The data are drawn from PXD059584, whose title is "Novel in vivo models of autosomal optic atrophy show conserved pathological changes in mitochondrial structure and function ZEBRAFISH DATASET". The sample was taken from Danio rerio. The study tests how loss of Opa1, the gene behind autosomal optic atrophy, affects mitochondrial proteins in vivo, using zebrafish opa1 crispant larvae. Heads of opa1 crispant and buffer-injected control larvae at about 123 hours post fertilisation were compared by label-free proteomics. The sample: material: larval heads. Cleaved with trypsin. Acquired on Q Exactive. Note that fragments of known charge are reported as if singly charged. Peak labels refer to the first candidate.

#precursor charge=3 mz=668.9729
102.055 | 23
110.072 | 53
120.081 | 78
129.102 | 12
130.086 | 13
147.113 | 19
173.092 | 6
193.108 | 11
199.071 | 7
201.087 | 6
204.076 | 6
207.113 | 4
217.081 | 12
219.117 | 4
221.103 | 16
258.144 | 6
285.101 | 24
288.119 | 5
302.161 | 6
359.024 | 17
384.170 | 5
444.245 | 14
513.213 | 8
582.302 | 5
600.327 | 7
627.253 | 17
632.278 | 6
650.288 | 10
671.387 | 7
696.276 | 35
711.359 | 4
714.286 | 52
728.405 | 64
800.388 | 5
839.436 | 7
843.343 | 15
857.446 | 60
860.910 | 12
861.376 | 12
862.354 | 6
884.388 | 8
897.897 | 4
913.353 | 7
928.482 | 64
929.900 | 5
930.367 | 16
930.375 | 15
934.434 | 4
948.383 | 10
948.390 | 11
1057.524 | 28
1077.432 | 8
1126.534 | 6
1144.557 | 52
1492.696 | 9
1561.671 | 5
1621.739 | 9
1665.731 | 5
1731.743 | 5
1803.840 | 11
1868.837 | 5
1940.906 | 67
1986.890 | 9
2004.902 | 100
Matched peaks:
y1 147.113
y4 444.245
y6 671.387
y7 728.405
y8 857.446
y9 928.482
y10 1057.524
y11 1144.557
y14 1492.696
y15 1621.739
y16++ 860.910
y17++ 934.434
b2 285.101
b3 384.170
b4 513.213
b5 627.253
b6 714.286
b8 948.390
b9 1077.432
b14 1561.671
b17++ 929.900
y1-H2O 129.102
y1-NH3 130.086
y2-H2O 258.144
y8-H2O 839.436
y17-CH4SO 1803.840
b2-CH4SO 221.103
b6-CH4SO 650.288
b6-H2O 696.276
b7-H2O 843.343
b8-CH4SO 884.388
b8-H2O 930.375
prec 2004.902
internal EA-CO 173.092
internal SE-H2O 199.071
internal EA 201.087
internal SE 217.081
internal SEA 288.119
imm. E 102.055
imm. H 110.072
imm. F 120.081
Ranked matches:
#1 HM(+15.99)VENSFSEAEGARPAEK | secure, 99%
Intensity explained: 80%
Protein match: Matrilin-4 isoform X1 (matn4, A0AC58JRA4)
Residues: 797-814